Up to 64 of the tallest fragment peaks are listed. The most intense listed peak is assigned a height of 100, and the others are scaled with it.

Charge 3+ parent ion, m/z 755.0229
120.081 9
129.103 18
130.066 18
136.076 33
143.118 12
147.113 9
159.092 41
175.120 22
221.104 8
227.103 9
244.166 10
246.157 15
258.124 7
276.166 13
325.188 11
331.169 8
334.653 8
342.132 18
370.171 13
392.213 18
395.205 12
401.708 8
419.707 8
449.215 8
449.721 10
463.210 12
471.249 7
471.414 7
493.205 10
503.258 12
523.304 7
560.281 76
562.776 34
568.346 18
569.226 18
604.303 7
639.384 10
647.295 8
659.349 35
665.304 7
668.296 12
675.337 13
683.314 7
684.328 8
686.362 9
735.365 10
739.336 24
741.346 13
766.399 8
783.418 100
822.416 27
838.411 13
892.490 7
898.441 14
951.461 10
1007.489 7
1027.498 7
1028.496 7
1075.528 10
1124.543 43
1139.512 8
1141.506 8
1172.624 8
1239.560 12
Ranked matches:
1. HM(ox)FHVAWVDPEDPYKGYR	99%
Calculated monoisotopic mass: 2262.0317 Da
Intensity explained: 55%
Backbone bonds with an ion: 13 of 17
Organism: Homo sapiens
Neutral mass: 2262.047 Da
Assignments:
120.081 → imm. F
136.076 → imm. Y
159.092 → imm. W
175.120 → y1
221.104 → b2-CH4SO
227.103 → int. PE
258.124 → int. AW
334.653 → b5²⁺
342.132 → int. DPE
370.171 → b6²⁺
392.213 → y6²⁺
395.205 → y3
449.721 → y7²⁺
463.210 → b7²⁺
523.304 → y4
562.776 → y9²⁺
569.226 → b4
604.303 → b5-CH4SO
668.296 → b5
675.337 → b6-CH4SO
683.314 → b11²⁺
686.362 → y5
739.336 → b6
766.399 → y6-NH3
783.418 → y6
898.441 → y7
1027.498 → y8
1028.496 → y8 M+1
1124.543 → y9
1139.512 → b9
1239.560 → y10

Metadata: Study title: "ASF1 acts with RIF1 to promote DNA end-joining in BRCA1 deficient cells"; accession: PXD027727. The sample material stems from Homo sapiens. Sample conditions: strain: HEK293T; material: cells; genotype: SFB tag knock-in at endogenous RIF1 N-terminus; treatment: bait: SFB-RIF1; extract: chromatin fraction, tandem affinity purification. Enzyme used for proteolysis: trypsin. For these measurements the instrument was Q Exactive HF and fragmentation was done by HCD.